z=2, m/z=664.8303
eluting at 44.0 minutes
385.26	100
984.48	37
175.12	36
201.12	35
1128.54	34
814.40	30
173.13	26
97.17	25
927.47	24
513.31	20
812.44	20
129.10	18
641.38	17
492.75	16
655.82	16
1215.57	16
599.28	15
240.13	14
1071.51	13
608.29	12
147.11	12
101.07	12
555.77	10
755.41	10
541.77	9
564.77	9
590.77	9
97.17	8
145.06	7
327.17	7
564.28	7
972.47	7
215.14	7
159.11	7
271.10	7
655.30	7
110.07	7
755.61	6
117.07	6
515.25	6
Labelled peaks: immonium Q 101.07; internal SG-CO 117.07; internal SG 145.06; a2+ 173.13; y1+ 175.12; b2+ 201.12; b3-H2O+ 240.13; b4-H2O+ 327.17; y3+ 385.26; y9++ 492.75; y4+ 513.31; y11-H2O++ 555.77; y11++ 564.77; y12-H2O++ 599.28; y12++ 608.29; y5+ 641.38; p-H2O++ 655.82; y6+ 755.41; y7+ 812.44; y8+ 927.47; y9+ 984.48; y10+ 1071.51; y11+ 1128.54; y12+ 1215.57
Top candidate: LSGSGN(deam)GNQQPLR - confident
Calculated mass: 1327.6480 Da
Mass error: -1.5 ppm
Cleavages seen: 11 of 12
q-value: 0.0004
Taxon: Drosophila melanogaster
Residues whose order the peaks leave open: P11-L12

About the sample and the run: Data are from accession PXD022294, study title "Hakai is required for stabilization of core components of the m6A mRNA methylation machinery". Source organism: Drosophila melanogaster. Conditions of this sample: strain: S2R+; material: cells; genotype: control knockdown (lacZ dsRNA). Peptides were generated by digestion with trypsin. Spectra were recorded on Q Exactive Plus using HCD fragmentation.